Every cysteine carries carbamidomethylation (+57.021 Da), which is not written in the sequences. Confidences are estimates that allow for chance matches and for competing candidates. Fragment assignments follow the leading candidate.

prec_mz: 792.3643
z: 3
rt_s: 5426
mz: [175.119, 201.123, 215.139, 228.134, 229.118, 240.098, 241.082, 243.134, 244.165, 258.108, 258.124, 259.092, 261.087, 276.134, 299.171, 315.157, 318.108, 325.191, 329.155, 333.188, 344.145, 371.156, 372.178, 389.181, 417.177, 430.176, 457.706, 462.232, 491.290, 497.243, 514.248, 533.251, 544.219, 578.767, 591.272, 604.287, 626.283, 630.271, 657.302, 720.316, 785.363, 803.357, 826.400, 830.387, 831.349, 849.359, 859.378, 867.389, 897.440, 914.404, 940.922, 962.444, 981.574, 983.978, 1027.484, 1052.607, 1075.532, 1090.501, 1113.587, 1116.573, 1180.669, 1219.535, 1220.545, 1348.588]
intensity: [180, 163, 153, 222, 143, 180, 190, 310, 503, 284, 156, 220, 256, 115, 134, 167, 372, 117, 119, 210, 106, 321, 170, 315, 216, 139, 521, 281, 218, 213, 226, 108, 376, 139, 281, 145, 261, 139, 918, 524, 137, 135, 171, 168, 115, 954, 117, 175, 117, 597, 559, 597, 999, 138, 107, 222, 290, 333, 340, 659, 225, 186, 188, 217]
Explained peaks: y1 (175.119), y3 (333.188), y4 (462.232), y5 (591.272), y6 (720.316), y7 (849.359), y8 (962.444), y9 (1090.501), y10 (1219.535), y11 (1348.588), b3 (430.176), b4 (544.219), b5 (657.302), b6 (785.363), b7 (914.404), b8 (1027.484), y7-18 (831.349), int(ELE) (372.178), y10 isotope (1220.545)
Peptide candidates:
1. [Acetyl]-MQQNIQELEEQLEEEESAR - 99%
Modifications: acetylation on the N-terminus; Molecular formula: C96H155N27O41S; Mass error: +4.9 ppm; Matched intensity: 37%; Protein: Myosin-9 (MYH9, P35579); Position in protein: 941-959; Neutral mass: 2374.071 Da; Residues whose order the peaks leave open: M1-Q3, S17-A18

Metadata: Sample origin: Homo sapiens. Recorded for this sample: strain: A549; material: cells; treatment: TNF-alpha; extract: FLAG-TNF receptor complex pull-down, in-gel digestion; method: SILAC labelling; fraction: 1. For digestion, trypsin was used. Tandem mass spectra were obtained by HCD.